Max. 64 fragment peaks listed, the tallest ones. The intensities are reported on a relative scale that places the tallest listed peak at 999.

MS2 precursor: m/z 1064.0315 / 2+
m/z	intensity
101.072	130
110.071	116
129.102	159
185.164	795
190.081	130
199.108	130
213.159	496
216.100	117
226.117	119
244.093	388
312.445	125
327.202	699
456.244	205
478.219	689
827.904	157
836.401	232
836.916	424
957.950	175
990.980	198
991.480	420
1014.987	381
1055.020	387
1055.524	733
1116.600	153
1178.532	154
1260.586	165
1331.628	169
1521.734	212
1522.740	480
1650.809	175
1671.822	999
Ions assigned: 478.219 -> y4, 1260.586 -> y11, 1331.628 -> y12 +A, 1671.822 -> y16, 836.401 -> y16^2, 957.950 -> y18^2 +NE, 213.159 -> b2 +VI, 327.202 -> b3 +N, 456.244 -> b4 +E, 1521.734 -> b15, 990.980 -> b19^2, 129.102 -> y1-H2O, 827.904 -> y16-NH3^2, 185.164 -> a2, 1055.020 -> precursor-H2O^2, 1055.524 -> precursor-NH3^2, 199.108 -> int(PT), 244.093 -> int(NE), 991.480 -> b19^2+i
Best match: VINEPTAAALAYGLDKSEDK plus a sodium ion in place of a proton (+21.982 Da), site not determined (prob. 0.40); alternatively something unlisted (prob. 0.60)

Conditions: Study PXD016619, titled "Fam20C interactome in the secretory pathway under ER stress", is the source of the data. The sample was taken from Homo sapiens. Sample conditions: strain: HepG2; material: cells; genotype: FLAG-tagged Fam20C overexpression; extract: anti-FLAG immunoprecipitation, in-gel digest. Peptides were generated by digestion with trypsin. Acquired on Q Exactive with HCD.